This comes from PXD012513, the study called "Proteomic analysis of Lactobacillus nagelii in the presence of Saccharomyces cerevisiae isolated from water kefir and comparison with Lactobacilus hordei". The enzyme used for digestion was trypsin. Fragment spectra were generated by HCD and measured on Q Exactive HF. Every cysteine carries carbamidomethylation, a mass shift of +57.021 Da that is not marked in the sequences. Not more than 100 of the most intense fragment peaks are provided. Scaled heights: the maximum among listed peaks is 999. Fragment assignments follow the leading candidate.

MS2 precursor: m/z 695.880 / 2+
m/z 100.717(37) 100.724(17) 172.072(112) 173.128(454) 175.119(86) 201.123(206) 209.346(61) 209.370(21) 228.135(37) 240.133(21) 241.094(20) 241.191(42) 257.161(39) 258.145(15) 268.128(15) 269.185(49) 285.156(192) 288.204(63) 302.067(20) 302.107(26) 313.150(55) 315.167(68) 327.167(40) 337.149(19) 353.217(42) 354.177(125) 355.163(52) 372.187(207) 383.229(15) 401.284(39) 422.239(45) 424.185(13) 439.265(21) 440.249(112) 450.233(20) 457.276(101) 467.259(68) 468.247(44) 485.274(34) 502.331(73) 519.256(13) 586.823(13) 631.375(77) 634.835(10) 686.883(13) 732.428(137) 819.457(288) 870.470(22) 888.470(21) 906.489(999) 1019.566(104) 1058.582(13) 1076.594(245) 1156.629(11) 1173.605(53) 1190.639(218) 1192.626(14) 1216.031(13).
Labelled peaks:
y(1) +R	175.12
y(2) +I	288.20
y(3) +L	401.28
y(4) +T	502.33
y(5) +E	631.38
y(6) +T	732.43
y(7) +S	819.46
y(8) +S	906.49
y(9) +L	1019.57
y(10) +G	1076.59
y(11) +N	1190.64
b(2) +SL	201.12
b(3) +N	315.17
b(4) +G	372.19
b(5) +L	485.27
y(8)-H2O	888.47
y(10)-H2O	1058.58
y(11)-NH3	1173.61
b(4)-H2O	354.18
b(4)-NH3	355.16
b(5)-H2O	467.26
b(5)-NH3	468.25
a(2)	173.13
a(5)	457.28
NG internal	172.07
LN internal	228.14
GLS-H2O internal	240.13
GLS internal	258.15
LNG internal	285.16
Likeliest peptide: SLNGLSSTETLIR
Assignment confidence: 0.99
Theoretical neutral mass: 1389.7464 Da
Intensity explained: 83%
Backbone bonds with an ion: 11 of 12
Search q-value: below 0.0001
Observed mass: 1389.745 Da
Residues the ladder does not order: S1-L2